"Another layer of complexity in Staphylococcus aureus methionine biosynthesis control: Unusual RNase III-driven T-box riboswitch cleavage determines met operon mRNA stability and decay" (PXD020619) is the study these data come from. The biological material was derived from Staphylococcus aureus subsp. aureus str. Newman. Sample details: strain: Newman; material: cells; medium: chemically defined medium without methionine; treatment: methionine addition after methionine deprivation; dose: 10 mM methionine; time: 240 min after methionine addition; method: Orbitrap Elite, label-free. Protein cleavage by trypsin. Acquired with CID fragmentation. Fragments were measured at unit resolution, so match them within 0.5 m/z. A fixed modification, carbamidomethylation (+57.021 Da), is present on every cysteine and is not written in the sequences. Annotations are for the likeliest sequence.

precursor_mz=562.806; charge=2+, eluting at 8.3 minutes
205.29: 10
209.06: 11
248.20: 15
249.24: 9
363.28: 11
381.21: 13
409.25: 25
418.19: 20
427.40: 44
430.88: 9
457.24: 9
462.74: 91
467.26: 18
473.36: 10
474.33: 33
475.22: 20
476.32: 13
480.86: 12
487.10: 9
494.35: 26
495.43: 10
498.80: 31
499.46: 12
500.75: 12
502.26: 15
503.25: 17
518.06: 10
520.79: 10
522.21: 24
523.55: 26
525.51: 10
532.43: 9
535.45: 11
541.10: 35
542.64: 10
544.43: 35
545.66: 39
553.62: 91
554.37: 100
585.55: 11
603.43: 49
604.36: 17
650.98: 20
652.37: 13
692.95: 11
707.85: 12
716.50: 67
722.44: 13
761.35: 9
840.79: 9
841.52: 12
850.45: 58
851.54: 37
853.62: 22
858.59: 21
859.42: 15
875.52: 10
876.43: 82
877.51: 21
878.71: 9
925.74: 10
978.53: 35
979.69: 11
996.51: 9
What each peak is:
- 474.33: y5
- 603.43: y6
- 716.50: y7
- 853.62: y8
- 427.40: y8 2+
- 462.74: y9 2+
- 409.25: b4
- 522.21: b5
- 722.44: b7
- 850.45: b9
- 978.53: b10
- 761.35: b8-H2O
- 381.21: a4
- 494.35: a5
- 553.62: parent-H2O 2+
- 604.36: y6 isotope
- 851.54: b9 isotope
- 979.69: b10 isotope
Match: AQ(+0.98)AHIEAGAKK
Probability correct: 98%
Modified residues: deamidation on Q2
Calculated mass: 1123.5986 Da
Explained intensity: 44%
Bonds covered: 8 of 10
Observed mass: 1123.597 Da